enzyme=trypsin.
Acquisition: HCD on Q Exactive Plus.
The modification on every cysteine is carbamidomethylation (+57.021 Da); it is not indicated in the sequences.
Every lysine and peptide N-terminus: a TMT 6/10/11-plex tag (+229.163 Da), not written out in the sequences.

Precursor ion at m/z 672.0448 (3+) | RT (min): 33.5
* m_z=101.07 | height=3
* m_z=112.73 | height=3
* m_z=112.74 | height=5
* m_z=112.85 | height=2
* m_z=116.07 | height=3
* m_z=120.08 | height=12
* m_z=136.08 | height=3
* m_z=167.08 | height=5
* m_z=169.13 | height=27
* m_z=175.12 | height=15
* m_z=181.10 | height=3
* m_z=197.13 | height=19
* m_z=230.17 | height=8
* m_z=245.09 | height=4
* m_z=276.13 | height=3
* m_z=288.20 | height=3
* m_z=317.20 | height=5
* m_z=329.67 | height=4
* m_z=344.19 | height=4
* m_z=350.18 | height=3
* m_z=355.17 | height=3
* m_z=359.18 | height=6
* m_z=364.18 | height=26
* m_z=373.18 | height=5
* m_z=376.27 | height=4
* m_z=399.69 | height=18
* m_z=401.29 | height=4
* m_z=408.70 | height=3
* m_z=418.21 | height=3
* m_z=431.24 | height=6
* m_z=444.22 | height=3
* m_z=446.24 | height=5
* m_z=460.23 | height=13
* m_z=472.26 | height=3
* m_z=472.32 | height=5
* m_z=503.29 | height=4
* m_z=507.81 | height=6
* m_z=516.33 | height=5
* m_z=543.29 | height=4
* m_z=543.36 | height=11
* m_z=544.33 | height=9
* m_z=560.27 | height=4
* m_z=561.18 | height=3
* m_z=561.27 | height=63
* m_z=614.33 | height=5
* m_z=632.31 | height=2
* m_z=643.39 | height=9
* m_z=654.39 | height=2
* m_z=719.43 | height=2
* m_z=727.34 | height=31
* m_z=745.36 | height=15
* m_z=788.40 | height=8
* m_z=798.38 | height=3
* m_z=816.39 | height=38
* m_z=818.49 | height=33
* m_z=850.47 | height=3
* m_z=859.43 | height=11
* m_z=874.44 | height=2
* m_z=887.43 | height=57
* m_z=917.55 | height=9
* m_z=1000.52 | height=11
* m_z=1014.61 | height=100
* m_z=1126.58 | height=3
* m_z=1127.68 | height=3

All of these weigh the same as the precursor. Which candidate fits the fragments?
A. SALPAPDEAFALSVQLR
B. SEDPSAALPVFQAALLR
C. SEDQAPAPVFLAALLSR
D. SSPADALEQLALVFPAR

B. For the b and y ions, the match counts are 3 for A, 16 for B, 4 for C and 5 for D.

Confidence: 99%
Identified fragments: 175.12 y(1), 288.20 y(2), 401.29 y(3), 472.32 y(4), 543.36 y(5), 818.49 y(7), 917.55 y(8), 1014.61 y(9), 507.81 y(9)²⁺, 317.20 b(1), 446.24 b(2), 561.27 b(3), 745.36 b(5), 816.39 b(6), 887.43 b(7), 1000.52 b(8), 654.39 y(6)-NH3, 727.34 b(5)-H2O, 798.38 b(6)-H2O, 788.40 a(6), 169.13 int(PV-CO), 197.13 int(PV), 276.13 int(FQ), 344.19 int(PVF), 418.21 int(FQAA), 614.33 int(PVFQAA), 101.07 Q immonium, 120.08 F immonium, 230.17 cleaved tag
Probably co-isolated: SNIVPM[+15.9949]FEAYITNLR (3+), giving 431.24 b(2), 503.29 y(4), 544.33 b(3), 643.39 b(4), 1126.58 y(9)